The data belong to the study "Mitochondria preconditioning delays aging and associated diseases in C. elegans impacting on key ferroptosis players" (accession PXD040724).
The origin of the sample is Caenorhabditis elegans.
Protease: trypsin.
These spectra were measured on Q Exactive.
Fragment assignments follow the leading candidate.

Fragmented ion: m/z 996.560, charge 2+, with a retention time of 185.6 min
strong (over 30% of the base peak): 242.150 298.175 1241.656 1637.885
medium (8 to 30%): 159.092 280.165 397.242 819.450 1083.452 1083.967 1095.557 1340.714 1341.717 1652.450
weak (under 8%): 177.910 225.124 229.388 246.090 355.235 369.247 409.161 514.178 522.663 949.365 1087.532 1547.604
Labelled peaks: y_11 (1241.656) | y_12 +V (1340.714) | y_15 +PSI (1637.885) | y_15++ (819.450) | b_2 +LQ (242.150) | b_3 +I (355.235) | b_2-NH3 (225.124) | int. IPS-H2O (280.165) | int. IPS (298.175) | int. PSIV (397.242)
Suggested sequence: LQIPSIVPMELIVEASPR (60%)
Precursor neutral mass: 1991.105 Da